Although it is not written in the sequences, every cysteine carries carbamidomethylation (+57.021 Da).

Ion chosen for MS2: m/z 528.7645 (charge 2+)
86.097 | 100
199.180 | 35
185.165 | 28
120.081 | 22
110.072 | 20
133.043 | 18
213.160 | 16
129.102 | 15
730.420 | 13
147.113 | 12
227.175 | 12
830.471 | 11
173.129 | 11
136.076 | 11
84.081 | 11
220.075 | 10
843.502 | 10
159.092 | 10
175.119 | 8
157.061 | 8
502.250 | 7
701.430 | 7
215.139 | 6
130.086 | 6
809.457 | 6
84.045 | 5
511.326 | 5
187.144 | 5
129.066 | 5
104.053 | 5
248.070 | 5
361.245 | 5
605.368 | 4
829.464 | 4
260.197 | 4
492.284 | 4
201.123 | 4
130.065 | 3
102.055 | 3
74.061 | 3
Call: CSGFLMTLK [99%]
PTMs: only the fixed ones
Formula: C46H77N11O13S2
Calculated mass: 1055.5144 Da
Matched intensity: 51%
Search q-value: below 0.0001
Source protein: Argininosuccinate lyase (NEMVEDRAFT_v1g172052, A7SM51)
Taxon: Nematostella vectensis
Neutral mass: 1055.514 Da
Order not shown by the fragments: C1-S2, G3-F4
Fragment assignments: 74.061 imm(T), 84.081 imm(K-17), 86.097 imm(L/I), 104.053 imm(M), 120.081 imm(F), 129.102 y(1)-18, 130.086 y(1)-17, 133.043 a(1), 147.113 y(1), 187.144 internal TL-28, 215.139 internal TL, 220.075 a(2), 248.070 b(2), 260.197 y(2), 361.245 y(3), 492.284 y(4), 605.368 y(5), 809.457 y(7)

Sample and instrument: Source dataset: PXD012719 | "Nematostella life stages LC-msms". Sample origin: Nematostella vectensis. Enzymatic digestion was performed using trypsin. The peptide ions were fragmented by HCD; the mass spectrometer was Q Exactive.